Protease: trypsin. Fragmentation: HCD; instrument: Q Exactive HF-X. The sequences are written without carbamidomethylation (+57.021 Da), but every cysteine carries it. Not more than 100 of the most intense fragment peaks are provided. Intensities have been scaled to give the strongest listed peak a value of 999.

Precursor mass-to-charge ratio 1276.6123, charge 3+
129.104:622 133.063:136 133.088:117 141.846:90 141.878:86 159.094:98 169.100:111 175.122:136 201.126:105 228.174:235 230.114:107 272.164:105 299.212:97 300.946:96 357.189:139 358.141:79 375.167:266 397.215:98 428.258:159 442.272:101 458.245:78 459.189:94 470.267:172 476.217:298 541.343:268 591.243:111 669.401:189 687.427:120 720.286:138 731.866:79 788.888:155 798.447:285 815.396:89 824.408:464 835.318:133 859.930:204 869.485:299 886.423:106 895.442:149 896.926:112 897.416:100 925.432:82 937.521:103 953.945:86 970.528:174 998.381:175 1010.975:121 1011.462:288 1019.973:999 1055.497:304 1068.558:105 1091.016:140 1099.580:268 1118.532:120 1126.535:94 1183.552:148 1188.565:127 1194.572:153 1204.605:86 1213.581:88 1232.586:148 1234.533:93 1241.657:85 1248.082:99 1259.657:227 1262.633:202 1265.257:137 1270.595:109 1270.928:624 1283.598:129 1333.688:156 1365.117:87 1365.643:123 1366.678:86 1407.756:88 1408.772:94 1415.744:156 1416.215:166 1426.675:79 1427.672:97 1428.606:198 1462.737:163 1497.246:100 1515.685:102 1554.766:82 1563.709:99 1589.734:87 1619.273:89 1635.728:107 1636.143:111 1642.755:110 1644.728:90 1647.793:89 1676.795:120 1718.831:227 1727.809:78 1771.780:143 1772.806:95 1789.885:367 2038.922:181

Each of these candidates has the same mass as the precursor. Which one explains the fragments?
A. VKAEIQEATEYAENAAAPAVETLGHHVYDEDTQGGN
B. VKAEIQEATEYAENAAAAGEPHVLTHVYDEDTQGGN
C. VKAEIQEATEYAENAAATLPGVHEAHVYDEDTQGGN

A fits best.

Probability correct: 0.99
Peak annotations:
y1 133.06
internal AP 169.10
b2 228.17
internal TLG 272.16
b3 299.21
y4-NH3 358.14
y4 375.17
internal PAVE 397.22
b4 428.26
internal KAEI 442.27
y5-NH3 459.19
y5 476.22
b5 541.34
y6 591.24
b6 669.40
y7 720.29
b13^2 731.87
b14^2 788.89
b7 798.45
b15-H2O^2 815.40
b15^2 824.41
y8 835.32
b16^2 859.93
b8 869.49
b17-H2O^2 886.42
b17^2 895.44
b9 970.53
y9 998.38
y19-H2O^2 1010.98
y19-NH3^2 1011.46
y19^2 1019.97
y20^2 1055.50
y21^2 1091.02
b10 1099.58
y22^2 1126.54
y23^2 1183.55
y11 1234.53
y24^2 1248.08
b11 1262.63
precursor-H2O^3 1270.60
precursor-NH3^3 1270.93
y25^2 1283.60
b12 1333.69
y26^2 1365.12
b27^2 1415.74
y13 1428.61
b13 1462.74
b28^2 1497.25
y29^2 1515.69
b29^2 1554.77
b30^2 1619.27
y31-NH3^2 1635.73
y15 1642.76
b15 1647.79
b31^2 1676.80
b16 1718.83
y16 1771.78
b17 1789.89
y19 2038.92